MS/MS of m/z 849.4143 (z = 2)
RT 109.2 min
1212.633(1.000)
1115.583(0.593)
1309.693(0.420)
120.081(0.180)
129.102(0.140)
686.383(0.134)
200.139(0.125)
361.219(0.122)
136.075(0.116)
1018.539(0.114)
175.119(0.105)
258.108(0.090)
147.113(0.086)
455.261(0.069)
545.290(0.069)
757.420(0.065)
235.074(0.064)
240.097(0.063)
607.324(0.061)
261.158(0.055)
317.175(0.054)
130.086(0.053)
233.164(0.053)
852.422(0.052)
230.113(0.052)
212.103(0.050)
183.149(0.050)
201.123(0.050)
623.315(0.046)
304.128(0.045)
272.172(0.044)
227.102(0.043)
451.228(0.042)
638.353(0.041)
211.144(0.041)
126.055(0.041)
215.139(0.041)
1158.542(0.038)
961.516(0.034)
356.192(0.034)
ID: QEMPPPGGFAPIDVSR
Match probability: 90%
Mods: none
Formula: C75H116N20O23S
Mass error: -6.0 ppm
Intensity explained: 68%
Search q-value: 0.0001
Source protein: NADH dehydrogenase [ubiquinone] 1 alpha subcomplex subunit 13 (G4LXG8)
Species: Schistosoma mansoni
Residues the ladder does not order: Q1-E2, G8-F9, P11-D13, V14-S15
What each peak is: {"imm. F": 120.081, "y(1)": 175.119, "int PI-CO": 183.149, "int PI": 211.144, "int PGG": 212.103, "a(2)": 230.113, "b(2)-H2O": 240.097, "b(2)": 258.108, "y(3)": 361.219, "y(6)": 686.383, "y(7)": 757.420, "y(9)": 961.516, "y(10)": 1018.539, "y(11)": 1115.583, "y(12)": 1212.633, "y(13)": 1309.693}

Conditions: The sample was prepared from Schistosoma mansoni. The sample: material: male head; time: adult, 45 days after mouse infection; sex: male. Cleaved with trypsin.